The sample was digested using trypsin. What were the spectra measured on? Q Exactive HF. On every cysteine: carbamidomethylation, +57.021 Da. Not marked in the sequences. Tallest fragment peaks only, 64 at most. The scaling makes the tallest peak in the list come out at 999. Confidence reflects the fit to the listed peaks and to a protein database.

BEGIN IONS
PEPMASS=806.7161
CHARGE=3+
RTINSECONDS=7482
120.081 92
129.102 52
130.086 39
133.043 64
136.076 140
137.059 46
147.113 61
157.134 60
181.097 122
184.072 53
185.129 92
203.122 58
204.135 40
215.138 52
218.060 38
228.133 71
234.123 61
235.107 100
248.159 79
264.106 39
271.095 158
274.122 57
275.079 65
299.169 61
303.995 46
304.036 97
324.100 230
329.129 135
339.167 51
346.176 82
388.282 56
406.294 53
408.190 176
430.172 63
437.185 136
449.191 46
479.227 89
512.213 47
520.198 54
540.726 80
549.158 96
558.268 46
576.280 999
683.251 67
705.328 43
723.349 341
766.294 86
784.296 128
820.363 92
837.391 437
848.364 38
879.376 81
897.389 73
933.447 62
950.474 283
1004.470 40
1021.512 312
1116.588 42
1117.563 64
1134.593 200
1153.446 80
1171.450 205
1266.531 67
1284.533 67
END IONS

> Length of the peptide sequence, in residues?
Residue count: 21.

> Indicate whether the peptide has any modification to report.
No, none to report.

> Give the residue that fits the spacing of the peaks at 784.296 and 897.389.
The spacing of 113.093 matches leucine or isoleucine (L/I), whose residue mass is 113.084.

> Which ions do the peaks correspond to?
147.11 [y1+ +K], 248.16 [y2+ +T], 408.19 [y3+ +C], 479.23 [y4+ +A], 576.28 [y5+ +P], 723.35 [y6+ +F], 837.39 [y7+ +N], 950.47 [y8+ +L], 1021.51 [y9+ +A], 1134.59 [y10+ +L], 324.10 [b2+ +YC], 437.19 [b3+ +L], 683.25 [b5+ +MD], 784.30 [b6+ +T], 897.39 [b7+ +I], 1171.45 [b10+ +GCG], 1284.53 [b11+ +L], 129.10 [y1-H2O+], 130.09 [y1-NH3+], 558.27 [y5-H2O+], 820.36 [y7-NH3+], 933.45 [y8-NH3+], 1116.59 [y10-H2O+], 1117.56 [y10-NH3+], 766.29 [b6-H2O+], 879.38 [b7-H2O+], 1153.45 [b10-H2O+], 1266.53 [b11-H2O+], 157.13 [LA-CO internal], 185.13 [LA internal], 215.14 [TI internal], 218.06 [GC internal], 228.13 [LN internal], 274.12 [CL internal], 275.08 [GCG internal], 299.17 [ALN internal], 329.13 [PAC internal], 430.17 [PACT internal], 120.08 [immonium F], 133.04 [immonium C(cam)], 136.08 [immonium Y]

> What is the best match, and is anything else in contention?
YCLMDTIGCGLLALNFPACTK
Reliability: 99%
Next best: none close

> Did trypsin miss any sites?
None present.

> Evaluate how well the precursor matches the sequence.
Taking 806.7157 as the calculated m/z, the error equals +0.5 ppm.

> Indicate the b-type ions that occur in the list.
b2, b3, b5, b6, b7, b10 and b11.